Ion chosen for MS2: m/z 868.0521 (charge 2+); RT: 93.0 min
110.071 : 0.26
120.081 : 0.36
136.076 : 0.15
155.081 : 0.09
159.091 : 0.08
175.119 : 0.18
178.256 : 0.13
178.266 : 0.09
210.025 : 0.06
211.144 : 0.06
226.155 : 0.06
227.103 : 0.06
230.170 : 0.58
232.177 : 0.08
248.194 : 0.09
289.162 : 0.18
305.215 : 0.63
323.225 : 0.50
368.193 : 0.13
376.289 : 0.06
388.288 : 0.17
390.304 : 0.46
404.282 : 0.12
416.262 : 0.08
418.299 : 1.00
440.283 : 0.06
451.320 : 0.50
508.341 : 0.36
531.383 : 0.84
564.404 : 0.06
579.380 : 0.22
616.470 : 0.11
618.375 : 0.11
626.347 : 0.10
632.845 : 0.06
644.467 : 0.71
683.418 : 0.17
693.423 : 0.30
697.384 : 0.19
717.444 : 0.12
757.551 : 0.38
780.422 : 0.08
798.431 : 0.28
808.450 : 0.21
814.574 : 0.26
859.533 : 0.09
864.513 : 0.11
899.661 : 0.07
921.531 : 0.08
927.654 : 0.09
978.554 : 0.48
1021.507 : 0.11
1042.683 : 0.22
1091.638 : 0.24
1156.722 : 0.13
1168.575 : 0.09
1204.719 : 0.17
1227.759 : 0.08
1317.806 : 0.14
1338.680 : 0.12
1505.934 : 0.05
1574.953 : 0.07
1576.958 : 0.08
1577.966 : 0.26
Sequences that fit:
1. (+304.21)-ILLLGLDNAGK(+304.21) (0.90)
2. (+304.21)-ILILGLDNAGK(+304.21) (0.10)
Mass alone cannot separate the I and L versions.
Modifications: a TMTpro tag on the N-terminus and a TMTpro tag on K11; Calculated mass: 1734.0901 Da; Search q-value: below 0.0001; Precursor neutral mass: 1734.090 Da
Assignments (best match):
110.071 : 0.26 [none]
120.081 : 0.36 [none]
136.076 : 0.15 [none]
155.081 : 0.09 [none]
159.091 : 0.08 [none]
175.119 : 0.18 [none]
178.256 : 0.13 [none]
178.266 : 0.09 [none]
210.025 : 0.06 [none]
211.144 : 0.06 [none]
226.155 : 0.06 [none]
227.103 : 0.06 [none]
230.170 : 0.58 [none]
232.177 : 0.08 [none]
248.194 : 0.09 [none]
289.162 : 0.18 [none]
305.215 : 0.63 [tag ion]
323.225 : 0.50 [none]
368.193 : 0.13 [none]
376.289 : 0.06 [none]
388.288 : 0.17 [none]
390.304 : 0.46 [a1]
404.282 : 0.12 [none]
416.262 : 0.08 [none]
418.299 : 1.00 [b1]
440.283 : 0.06 [none]
451.320 : 0.50 [y1]
508.341 : 0.36 [y2]
531.383 : 0.84 [b2]
564.404 : 0.06 [none]
579.380 : 0.22 [y3]
616.470 : 0.11 [a3]
618.375 : 0.11 [none]
626.347 : 0.10 [none]
632.845 : 0.06 [none]
644.467 : 0.71 [b3]
683.418 : 0.17 [none]
693.423 : 0.30 [y4]
697.384 : 0.19 [none]
717.444 : 0.12 [none]
757.551 : 0.38 [b4]
780.422 : 0.08 [none]
798.431 : 0.28 [none]
808.450 : 0.21 [y5]
814.574 : 0.26 [b5]
859.533 : 0.09 [parent-NH3(2+)]
864.513 : 0.11 [none]
899.661 : 0.07 [a6]
921.531 : 0.08 [y6]
927.654 : 0.09 [b6]
978.554 : 0.48 [y7]
1021.507 : 0.11 [none]
1042.683 : 0.22 [b7]
1091.638 : 0.24 [y8]
1156.722 : 0.13 [b8]
1168.575 : 0.09 [none]
1204.719 : 0.17 [y9]
1227.759 : 0.08 [b9]
1317.806 : 0.14 [y10]
1338.680 : 0.12 [none]
1505.934 : 0.05 [none]
1574.953 : 0.07 [none]
1576.958 : 0.08 [none]
1577.966 : 0.26 [none]

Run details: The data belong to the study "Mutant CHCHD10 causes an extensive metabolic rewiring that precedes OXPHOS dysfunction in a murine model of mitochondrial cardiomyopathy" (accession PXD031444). organism=Mus musculus. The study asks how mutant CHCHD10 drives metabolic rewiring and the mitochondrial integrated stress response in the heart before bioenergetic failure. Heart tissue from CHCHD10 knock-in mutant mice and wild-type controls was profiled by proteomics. Sample details: material: heart. Protease used: trypsin. Instrument used: Orbitrap Fusion Lumos. Fragmentation used: HCD.